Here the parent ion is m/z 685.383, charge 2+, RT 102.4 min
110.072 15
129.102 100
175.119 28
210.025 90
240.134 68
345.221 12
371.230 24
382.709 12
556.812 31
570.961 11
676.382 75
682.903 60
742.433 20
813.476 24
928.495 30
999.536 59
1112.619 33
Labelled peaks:
H immonium	110.072
y(1)	175.119
b(2)-18	240.134
y(3)	345.221
b(3)	371.230
y(10)(2+)	556.812
p-18(2+)	676.382
y(6)	742.433
y(7)	813.476
y(8)	928.495
y(9)	999.536
y(10)	1112.619
Peptide call: EKIADAHFIGIR, confident, 99%
PTMs: none | Monoisotopic mass: 1368.7514 Da | Share of listed intensity explained: 60% | Backbone bonds with an ion: 7 of 11 | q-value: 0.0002 | Protein match: D-3-phosphoglycerate dehydrogenase (serA, Q88CM5) | Protein's organism: Pseudomonas putida | Measured neutral mass: 1368.751 Da | Residues the ladder does not order: E1-K2, H7-I9, G10-I11

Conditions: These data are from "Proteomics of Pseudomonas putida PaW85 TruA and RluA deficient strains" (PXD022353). Sample source (organism): Pseudomonas putida KT2440. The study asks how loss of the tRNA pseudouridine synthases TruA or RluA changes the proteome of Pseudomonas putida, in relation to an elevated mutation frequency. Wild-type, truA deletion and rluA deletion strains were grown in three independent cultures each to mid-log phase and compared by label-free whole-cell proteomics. Enzymatic digestion was performed using trypsin. Analysis was carried out on LTQ Orbitrap XL.